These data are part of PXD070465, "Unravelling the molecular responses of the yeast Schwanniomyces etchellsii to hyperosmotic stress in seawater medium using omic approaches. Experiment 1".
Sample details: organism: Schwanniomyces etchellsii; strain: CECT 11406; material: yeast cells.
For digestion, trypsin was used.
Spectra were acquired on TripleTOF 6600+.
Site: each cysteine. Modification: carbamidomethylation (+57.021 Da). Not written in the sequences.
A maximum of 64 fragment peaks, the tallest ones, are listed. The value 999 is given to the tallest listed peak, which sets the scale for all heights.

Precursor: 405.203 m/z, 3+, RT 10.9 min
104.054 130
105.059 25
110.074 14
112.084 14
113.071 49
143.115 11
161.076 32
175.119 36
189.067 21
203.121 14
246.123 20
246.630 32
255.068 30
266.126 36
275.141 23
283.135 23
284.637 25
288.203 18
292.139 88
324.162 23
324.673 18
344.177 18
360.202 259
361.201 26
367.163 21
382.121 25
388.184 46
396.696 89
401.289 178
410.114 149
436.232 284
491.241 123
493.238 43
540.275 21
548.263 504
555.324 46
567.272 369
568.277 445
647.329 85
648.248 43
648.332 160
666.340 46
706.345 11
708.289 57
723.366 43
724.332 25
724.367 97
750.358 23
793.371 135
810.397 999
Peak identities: y1 +R at 175.119 | y3 +GQ at 360.202 | y4 +M at 491.241 | y4^2+ at 246.123 | y5 +G at 548.263 | y6 +V at 647.329 | y6^2+ at 324.162 | b2 +HQ at 266.126 | b4 +GI at 436.232 | b5 +M at 567.272 | b6 +V at 666.340 | b7 +G at 723.366 | b6-H2O at 648.332 | b6-H2O^2+ at 324.673 | b7-NH3 at 706.345 | imm(M) at 104.054 | imm(M) isotope at 105.059
Possible identities:
#1 HQGIMVGMGQR: 99%
Modified residues: none | Chemical formula: C49H84N18O14S2 | Theoretical neutral mass: 1212.5856 Da | Intensity explained: 43% | Backbone bonds with an ion: 7 of 10 | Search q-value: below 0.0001 | Residues whose order the peaks leave open: H1-Q2, G3-I4, G9-Q10